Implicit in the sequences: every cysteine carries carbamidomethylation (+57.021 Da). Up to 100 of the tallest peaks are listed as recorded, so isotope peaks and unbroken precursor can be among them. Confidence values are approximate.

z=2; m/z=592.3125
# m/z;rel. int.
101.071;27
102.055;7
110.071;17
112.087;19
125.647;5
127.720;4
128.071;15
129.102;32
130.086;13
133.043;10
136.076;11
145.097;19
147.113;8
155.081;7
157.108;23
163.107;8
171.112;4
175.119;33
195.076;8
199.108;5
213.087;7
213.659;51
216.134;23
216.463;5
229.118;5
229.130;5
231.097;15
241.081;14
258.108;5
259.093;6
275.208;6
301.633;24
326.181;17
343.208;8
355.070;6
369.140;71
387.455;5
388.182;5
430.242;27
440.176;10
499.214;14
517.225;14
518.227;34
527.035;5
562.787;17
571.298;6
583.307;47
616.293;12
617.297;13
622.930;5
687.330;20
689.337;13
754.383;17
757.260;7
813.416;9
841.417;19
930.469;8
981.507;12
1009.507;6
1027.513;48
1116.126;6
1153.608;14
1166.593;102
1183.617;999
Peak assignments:
y1 +R	175.119
y3 +PA	343.208
y4 +S	430.242
y9	930.469
y10 +P	1027.513
b7	754.383
b8 +S	841.417
b10 +PA	1009.507
y1-H2O	157.108
y2-NH3	229.130
y3-NH3	326.181
a8	813.416
a10	981.507
prec-H2O 2+	583.307
prec	1183.617
imm Q	101.071
imm E	102.055
imm R-NH3	112.087
Interpretation: RPVGSQESPAR (probable)
Modifications: none | Molecular formula: C48H82N18O17 | Bonds covered: 5 of 10 | Precursor neutral mass: 1182.610 Da | Residues the ladder does not order: V3-E7, P9-A10

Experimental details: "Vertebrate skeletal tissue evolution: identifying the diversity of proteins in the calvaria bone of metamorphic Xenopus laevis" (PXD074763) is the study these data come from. organism=Xenopus laevis. Experimental condition: material: calvaria bone (frontoparietal); time: stage NF60 (metamorphic tadpole). The peptides result from digestion with trypsin. Data were collected on Q Exactive HF-X. Where isotope peaks gave a fragment's charge, it was converted to its singly charged m/z.